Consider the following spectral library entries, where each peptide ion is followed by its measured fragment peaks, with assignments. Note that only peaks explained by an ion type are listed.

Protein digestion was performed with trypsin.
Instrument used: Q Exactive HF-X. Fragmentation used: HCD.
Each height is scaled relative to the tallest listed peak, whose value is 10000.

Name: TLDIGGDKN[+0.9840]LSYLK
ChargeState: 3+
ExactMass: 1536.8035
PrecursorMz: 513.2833
mass	relative abundance	assignment
129.104	3875	y1-H2O
130.088	1381	y1-NH3
136.078	1161	imm(Y)
147.115	2456	y1
187.147	10000	a2
215.142	1564	b2
260.201	967	y2
330.170	839	b3
548.295	2258	y10++
604.838	1027	y11++
623.391	728	y5
662.351	2888	y12++
718.891	619	y13++
738.413	750	y6
1095.579	869	y10
ID confidence: high

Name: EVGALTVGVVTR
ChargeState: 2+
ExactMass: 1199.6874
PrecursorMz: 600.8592
mass	relative abundance	assignment
102.057	819	a1
129.104	1508	int. VG-CO
157.099	732	int. VG
175.124	1542	y1
185.131	601	int. AL
201.126	7910	a2
211.111	2234	b2-H2O
215.142	794	int. LT
228.139	650	int. VGA
229.121	1569	b2
242.152	732	int. GAL
268.133	2067	b3-H2O
276.170	541	y2
286.145	1361	b3
329.187	614	a4
339.171	3857	b4-H2O
357.179	1245	b4
375.240	1262	y3
452.255	606	b5-H2O
474.310	722	y4
531.333	6740	y5
553.306	802	b6-H2O
630.402	4626	y6
731.451	10000	y7
844.537	5209	y8
915.578	816	y9
972.598	7390	y10
ID confidence: high